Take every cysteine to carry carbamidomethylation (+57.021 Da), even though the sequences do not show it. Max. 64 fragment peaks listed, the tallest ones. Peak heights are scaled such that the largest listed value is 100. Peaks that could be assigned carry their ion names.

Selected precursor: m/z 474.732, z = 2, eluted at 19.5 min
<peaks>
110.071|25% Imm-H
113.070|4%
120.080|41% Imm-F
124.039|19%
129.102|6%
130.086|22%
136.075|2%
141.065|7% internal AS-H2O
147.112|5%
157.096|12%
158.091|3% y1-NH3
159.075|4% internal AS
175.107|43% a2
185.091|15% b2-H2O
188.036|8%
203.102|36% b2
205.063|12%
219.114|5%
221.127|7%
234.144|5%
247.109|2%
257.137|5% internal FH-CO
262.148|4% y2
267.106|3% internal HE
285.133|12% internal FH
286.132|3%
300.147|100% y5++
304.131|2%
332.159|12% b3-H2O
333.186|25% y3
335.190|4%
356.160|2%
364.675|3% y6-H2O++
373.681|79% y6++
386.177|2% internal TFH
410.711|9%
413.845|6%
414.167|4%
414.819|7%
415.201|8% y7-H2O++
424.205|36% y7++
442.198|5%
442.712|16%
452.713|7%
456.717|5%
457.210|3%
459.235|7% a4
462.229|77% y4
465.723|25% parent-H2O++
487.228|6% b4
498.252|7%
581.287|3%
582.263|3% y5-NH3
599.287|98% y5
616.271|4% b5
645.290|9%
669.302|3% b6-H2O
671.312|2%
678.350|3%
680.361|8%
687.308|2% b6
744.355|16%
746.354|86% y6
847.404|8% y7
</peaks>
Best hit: TTFHEASR (very strong, 99%)
Modifications: none
Molecular formula: C40H61N13O14
Calculated monoisotopic mass: 947.4461 Da
Protein: Endosome/lysosome-associated apoptosis and autophagy regulator 1 (ELAPOR1, Q6UXG2)
Location: 556-563
Taxon: Homo sapiens
Residues whose order the peaks leave open: S7-R8

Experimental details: The sample comes from Homo sapiens. The protease here was trypsin. Fragmentation by HCD.